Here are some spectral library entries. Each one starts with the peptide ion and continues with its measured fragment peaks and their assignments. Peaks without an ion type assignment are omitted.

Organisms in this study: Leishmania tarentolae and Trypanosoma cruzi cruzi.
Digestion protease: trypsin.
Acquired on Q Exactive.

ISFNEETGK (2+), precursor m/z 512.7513
84.081 = 5 = Imm-K-NH3;
86.097 = 100 = Imm-L/I;
120.081 = 25 = Imm-F;
129.103 = 5 = y1-H2O+;
130.086 = 3 = y1-NH3+;
147.113 = 3 = y1+;
173.128 = 19 = a2+;
183.112 = 2 = b2-H2O+;
201.123 = 10 = b2+;
204.135 = 3 = y2+;
226.083 = 2 = int. NE-H2O;
244.093 = 3 = int. NE;
262.116 = 2 = int. FN;
305.181 = 16 = y3+;
373.136 = 3 = int. NEE;
416.214 = 3 = y4-H2O+;
434.224 = 5 = y4+;
478.190 = 2 = int. SFNE;
563.266 = 6 = y5+;
660.276 = 3 = y6-NH3+;
677.308 = 17 = y6+;
824.378 = 18 = y7+;
893.398 = 3 = y8-H2O+;
894.386 = 2 = y8-NH3+;
911.409 = 26 = y8+
Confidence: 0.99